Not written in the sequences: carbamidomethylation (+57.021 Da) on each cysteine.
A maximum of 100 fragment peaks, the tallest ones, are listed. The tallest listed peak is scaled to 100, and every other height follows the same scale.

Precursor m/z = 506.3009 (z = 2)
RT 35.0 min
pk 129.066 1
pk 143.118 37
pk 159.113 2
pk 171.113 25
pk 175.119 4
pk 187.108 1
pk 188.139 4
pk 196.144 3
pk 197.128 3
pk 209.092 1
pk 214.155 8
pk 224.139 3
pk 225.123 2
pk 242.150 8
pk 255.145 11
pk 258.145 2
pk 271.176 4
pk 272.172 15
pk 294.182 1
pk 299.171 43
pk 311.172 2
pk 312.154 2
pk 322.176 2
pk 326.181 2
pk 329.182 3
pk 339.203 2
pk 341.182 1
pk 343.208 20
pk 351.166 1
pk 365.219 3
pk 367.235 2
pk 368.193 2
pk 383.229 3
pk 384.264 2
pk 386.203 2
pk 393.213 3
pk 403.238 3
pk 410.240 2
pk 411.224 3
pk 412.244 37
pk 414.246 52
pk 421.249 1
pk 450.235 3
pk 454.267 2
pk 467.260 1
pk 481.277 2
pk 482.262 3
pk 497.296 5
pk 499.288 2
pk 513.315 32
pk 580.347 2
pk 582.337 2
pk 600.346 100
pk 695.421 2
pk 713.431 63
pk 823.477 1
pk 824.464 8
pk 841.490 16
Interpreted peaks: [(600.346, "y6"), (713.431, "y7"), (414.246, "y4"), (299.171, "b3"), (412.244, "y8-H2O++"), (143.118, "a2"), (513.315, "y5"), (171.113, "b2"), (343.208, "y3"), (841.490, "y8"), (272.172, "y2"), (255.145, "y2-NH3"), (824.464, "y8-NH3"), (242.150, "int(LQ)"), (214.155, "int(LQ-CO)"), (497.296, "precursor-H2O++"), (175.119, "y1"), (271.176, "a3"), (329.182, "int(QLS)"), (482.262, "b5-NH3"), (326.181, "y3-NH3"), (499.288, "b5"), (695.421, "y7-H2O"), (311.172, "int(QLS-H2O)"), (582.337, "y6-H2O"), (258.145, "int(SVA)"), (159.113, "int(SV-CO)"), (481.277, "b5-H2O"), (580.347, "b6-H2O"), (339.203, "int(VAAP)"), (187.108, "int(SV)"), (823.477, "y8-H2O"), (421.249, "y8++")]
Interpretation: GLQLSVAAPR (very strong)
Precursor mass error: -0.0 ppm; Matched intensity: 91%; Residues the ladder does not order: G1-L2

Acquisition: The sample: run type: standard. Note that fragmentation was by HCD. Material: synthetic peptides.